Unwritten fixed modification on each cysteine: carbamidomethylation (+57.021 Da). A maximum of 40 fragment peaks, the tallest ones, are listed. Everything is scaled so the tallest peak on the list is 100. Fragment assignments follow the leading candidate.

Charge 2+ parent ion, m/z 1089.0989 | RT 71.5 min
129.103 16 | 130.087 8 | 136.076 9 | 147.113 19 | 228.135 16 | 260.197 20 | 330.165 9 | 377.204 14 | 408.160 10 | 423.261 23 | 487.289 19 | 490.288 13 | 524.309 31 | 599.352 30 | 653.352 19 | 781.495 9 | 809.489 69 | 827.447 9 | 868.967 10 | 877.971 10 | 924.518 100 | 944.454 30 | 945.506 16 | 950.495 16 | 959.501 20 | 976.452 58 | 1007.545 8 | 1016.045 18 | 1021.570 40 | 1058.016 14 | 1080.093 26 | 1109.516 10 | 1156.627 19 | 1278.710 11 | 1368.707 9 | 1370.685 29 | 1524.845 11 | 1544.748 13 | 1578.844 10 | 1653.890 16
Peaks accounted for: {"y1 +K": 147.11, "y2 +I": 260.20, "y3 +Y": 423.26, "y4 +T": 524.31, "y5 +E": 653.35, "y9": 1156.63, "y11 +PD": 1368.71, "y13 +PI": 1578.84, "y15++ +IR": 924.52, "b3 +LTD": 330.17, "b5 +IR": 599.35, "b7 +PI": 809.49, "b9 +PD": 1021.57, "b11 +KE": 1278.71, "b13 +FV": 1524.85, "b14 +E": 1653.89, "b14++": 827.45, "b15++ +T": 877.97, "b16++ +Y": 959.50, "b17++ +I": 1016.05, "y1-H2O": 129.10, "y1-NH3": 130.09, "b15-H2O++": 868.97, "b16-H2O++": 950.50, "a7": 781.50, "parent-H2O++": 1080.09, "Imm-Y": 136.08}
Candidate sequences:
- LTDIRPIPDKEFVETYIK | 0.99
Molecular formula: C101H161N23O30; Matched intensity: 70%; Observed mass: 2176.183 Da

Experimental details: Organism of origin: Homo sapiens. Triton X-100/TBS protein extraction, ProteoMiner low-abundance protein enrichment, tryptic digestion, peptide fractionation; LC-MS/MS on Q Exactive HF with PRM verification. Experimental condition: material: bladder tissue; method: LC-MS/MS, Q Exactive HF. The proteins underwent trypsin digestion. Spectra were acquired by HCD fragmentation.